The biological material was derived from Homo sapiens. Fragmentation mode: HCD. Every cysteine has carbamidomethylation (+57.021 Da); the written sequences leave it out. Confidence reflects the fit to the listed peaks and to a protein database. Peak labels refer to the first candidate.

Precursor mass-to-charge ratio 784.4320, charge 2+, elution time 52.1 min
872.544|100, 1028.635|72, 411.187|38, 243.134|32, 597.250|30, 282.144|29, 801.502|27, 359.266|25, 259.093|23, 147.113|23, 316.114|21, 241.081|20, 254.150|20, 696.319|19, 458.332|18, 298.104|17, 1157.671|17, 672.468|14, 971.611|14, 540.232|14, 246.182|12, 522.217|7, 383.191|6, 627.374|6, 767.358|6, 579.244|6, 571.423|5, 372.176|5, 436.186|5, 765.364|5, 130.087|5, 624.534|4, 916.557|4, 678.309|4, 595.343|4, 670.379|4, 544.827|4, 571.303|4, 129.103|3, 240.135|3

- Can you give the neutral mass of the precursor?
  Multiplying (m/z − 1.00728) by 2 gives a neutral mass of 1566.849 Da.

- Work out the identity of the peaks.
  y8 at 872.54, y10 at 1028.64, b4 at 411.19, internal-LE at 243.13, b6 at 597.25, b3 at 282.14, y7 at 801.50, y3 at 359.27, internal-EE at 259.09, y1 at 147.11, internal-EEG at 316.11, internal-EE-H2O at 241.08, a3 at 254.15, b7 at 696.32, y4 at 458.33, internal-EEG-H2O at 298.10, y11 at 1157.67, y6 at 672.47, y9 at 971.61, b5 at 540.23, y2 at 246.18, b5-H2O at 522.22, a4 at 383.19, b8 at 767.36, b6-H2O at 579.24, y5 at 571.42, internal-LEE at 372.18, y1-NH3 at 130.09, b7-H2O at 678.31, y1-H2O at 129.10

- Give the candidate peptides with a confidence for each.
  [Gln->pyro-Glu]-QGLEEGVAETLVLVK 99%